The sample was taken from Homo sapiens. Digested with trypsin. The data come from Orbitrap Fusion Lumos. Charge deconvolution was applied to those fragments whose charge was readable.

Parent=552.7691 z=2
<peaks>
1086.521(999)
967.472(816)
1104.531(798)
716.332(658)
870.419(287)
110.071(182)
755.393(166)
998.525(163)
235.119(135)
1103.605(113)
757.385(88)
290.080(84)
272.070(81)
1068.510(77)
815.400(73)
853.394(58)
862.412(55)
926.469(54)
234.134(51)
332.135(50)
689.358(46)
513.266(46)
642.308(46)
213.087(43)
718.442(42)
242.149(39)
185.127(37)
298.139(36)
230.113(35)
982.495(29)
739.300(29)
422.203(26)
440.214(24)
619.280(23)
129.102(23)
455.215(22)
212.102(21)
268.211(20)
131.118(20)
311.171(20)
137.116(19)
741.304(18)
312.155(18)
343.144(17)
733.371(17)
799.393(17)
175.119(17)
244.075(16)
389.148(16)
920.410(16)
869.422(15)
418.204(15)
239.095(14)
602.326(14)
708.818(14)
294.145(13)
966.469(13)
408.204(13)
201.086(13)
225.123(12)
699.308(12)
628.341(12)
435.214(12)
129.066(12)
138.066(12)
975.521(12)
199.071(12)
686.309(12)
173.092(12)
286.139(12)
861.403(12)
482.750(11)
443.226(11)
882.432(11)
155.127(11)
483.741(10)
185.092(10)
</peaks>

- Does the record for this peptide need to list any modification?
  Yes. To be listed: a heavy SILAC label on R9.

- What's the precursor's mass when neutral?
  1103.524 Da; that is (m/z − 1.00728) times 2.

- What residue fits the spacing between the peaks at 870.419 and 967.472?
  Observed difference: 97.053. Matching residue: proline (P). Residue mass: 97.053.

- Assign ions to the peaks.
  185.127 → y1
513.266 → y4
642.308 → y5
755.393 → y6
870.419 → y7
967.472 → y8
235.119 → b2
920.410 → b8
853.394 → y7-NH3
332.135 → b3-H2O
1104.531 → p
455.215 → int(PDIE)
110.071 → immonium H

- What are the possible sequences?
  HPDIEAQER[Label:13C(6)15N(4)] - 99%

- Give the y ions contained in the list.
  y1, y4, y5, y6, y7 and y8.

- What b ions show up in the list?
  b2 and b8.

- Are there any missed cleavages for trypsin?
  Count: 0.